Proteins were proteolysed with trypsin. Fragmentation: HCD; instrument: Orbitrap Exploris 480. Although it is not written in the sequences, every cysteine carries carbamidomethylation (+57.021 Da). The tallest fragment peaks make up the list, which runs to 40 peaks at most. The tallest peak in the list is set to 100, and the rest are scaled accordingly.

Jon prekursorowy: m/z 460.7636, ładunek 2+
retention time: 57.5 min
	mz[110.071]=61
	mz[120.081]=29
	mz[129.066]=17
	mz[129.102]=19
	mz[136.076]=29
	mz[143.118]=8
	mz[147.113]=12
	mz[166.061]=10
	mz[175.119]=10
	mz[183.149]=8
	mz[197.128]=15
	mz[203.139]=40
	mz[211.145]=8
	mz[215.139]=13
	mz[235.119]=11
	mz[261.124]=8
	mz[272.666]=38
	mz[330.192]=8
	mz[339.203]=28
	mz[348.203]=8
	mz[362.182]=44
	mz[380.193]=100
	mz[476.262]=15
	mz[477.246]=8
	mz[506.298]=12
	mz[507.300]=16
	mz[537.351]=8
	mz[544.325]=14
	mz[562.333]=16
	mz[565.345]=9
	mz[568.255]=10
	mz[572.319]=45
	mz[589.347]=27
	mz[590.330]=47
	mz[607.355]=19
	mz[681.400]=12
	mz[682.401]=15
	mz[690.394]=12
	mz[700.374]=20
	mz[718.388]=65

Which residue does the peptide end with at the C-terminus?
Alanine (A).

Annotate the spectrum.
203.139	y2 +LA
380.193	b3 +ELH
477.246	b4 +P
590.330	b5 +L
718.388	b6 +Q
362.182	b3-H2O
572.319	b5-H2O
700.374	b6-H2O
215.139	a2
562.333	a5
690.394	a6
183.149	internal PL-CO
211.145	internal PL
235.119	internal HP
339.203	internal PLQ
348.203	internal LHP
476.262	internal HPLQ
110.071	immonium H

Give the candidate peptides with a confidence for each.
ELHPLQLA [strong, 95%]

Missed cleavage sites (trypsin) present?
No missed cleavages.

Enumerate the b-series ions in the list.
b3, b4, b5 and b6.

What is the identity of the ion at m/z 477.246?
m/z 477.246 corresponds to b4, i.e. the first 4 residues (ELHP), charge 1+.

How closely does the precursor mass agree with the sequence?
From the calculated m/z, 460.7636, an error of -0.1 ppm follows.